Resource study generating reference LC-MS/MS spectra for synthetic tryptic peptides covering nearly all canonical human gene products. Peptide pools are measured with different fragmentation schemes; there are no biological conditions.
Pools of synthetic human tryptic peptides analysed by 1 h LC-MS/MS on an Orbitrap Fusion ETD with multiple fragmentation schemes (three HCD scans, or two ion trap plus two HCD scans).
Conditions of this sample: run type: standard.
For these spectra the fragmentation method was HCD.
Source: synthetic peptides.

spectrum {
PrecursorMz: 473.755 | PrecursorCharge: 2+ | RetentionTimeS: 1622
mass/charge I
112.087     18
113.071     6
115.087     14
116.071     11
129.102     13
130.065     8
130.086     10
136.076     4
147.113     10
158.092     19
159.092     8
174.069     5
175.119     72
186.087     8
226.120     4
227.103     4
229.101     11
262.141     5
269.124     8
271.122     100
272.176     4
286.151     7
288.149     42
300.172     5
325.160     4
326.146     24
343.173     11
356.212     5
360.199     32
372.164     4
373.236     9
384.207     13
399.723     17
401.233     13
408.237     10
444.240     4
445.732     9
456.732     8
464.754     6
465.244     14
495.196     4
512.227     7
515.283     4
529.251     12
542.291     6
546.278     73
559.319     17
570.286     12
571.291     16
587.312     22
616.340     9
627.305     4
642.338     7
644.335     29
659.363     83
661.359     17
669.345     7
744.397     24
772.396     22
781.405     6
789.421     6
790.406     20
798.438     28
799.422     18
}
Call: MRIWGQR - 0.99
Backbone bonds with an ion: 6 of 6; Stretches of unproven order: none
Ion assignments:
271.122  b2-NH3
659.363  y5
546.278  y4
175.119  y1
288.149  b2
360.199  y3
644.335  b5
798.438  y6-NH3
744.397  a6
772.396  b6
587.312  b4
158.092  y1-NH3
112.087  R-NH3 immonium
559.319  a4
399.723  y6-NH3++
465.244  p-NH3++
384.207  b3-NH3
401.233  b3
570.286  b4-NH3
529.251  y4-NH3
343.173  y3-NH3
408.237  y6++
616.340  a5
373.236  a3
159.092  W immonium
186.087  internal GQ
642.338  y5-NH3
286.151  y2-NH3
464.754  p-H2O++
300.172  internal IW
372.164  internal WGQ
272.176  internal IW-CO
627.305  b5-NH3